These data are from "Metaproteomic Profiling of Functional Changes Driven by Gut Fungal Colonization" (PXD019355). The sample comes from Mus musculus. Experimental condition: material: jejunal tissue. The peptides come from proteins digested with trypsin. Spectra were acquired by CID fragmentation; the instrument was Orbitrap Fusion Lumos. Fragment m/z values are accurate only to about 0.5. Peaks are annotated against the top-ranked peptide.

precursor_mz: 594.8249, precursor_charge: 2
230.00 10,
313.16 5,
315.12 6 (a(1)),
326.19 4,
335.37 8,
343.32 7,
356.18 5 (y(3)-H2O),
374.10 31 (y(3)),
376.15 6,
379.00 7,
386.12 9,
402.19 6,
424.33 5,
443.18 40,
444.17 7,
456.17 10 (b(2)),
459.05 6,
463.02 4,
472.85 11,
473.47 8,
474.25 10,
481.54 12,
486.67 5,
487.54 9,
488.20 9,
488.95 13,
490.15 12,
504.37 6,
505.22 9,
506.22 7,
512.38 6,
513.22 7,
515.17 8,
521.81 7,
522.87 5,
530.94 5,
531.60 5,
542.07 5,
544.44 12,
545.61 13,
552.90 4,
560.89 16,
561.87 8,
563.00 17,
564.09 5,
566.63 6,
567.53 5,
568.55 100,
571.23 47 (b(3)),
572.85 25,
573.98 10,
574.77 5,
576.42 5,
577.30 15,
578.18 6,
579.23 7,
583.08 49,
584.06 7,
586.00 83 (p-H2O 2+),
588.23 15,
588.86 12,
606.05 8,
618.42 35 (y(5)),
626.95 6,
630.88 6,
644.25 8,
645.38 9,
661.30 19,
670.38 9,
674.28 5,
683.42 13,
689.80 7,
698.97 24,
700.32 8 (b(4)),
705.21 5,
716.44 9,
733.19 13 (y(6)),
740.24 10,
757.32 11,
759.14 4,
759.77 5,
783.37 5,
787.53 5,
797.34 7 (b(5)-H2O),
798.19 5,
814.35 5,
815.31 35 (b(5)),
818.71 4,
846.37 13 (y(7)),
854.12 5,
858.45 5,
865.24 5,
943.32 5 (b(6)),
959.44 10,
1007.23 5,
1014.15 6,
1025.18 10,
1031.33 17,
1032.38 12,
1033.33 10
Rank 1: [+229.1629]-ILDEDQAR
Confidence in the match: firm, 99%
Next best: none
Elemental formula: C47[13C]4H86N13[15N]O18
Calculated monoisotopic mass: 1187.6349 Da
Share of listed intensity explained: 25%
Bonds covered: 6 of 7
Source protein: UDP-N-acetylhexosamine pyrophosphorylase-like protein 1 (Uap1l1, Q3TW96)
Location: 493-500
Protein's organism: Mus musculus
Neutral mass: 1187.635 Da
Stretches of unproven order: A7-R8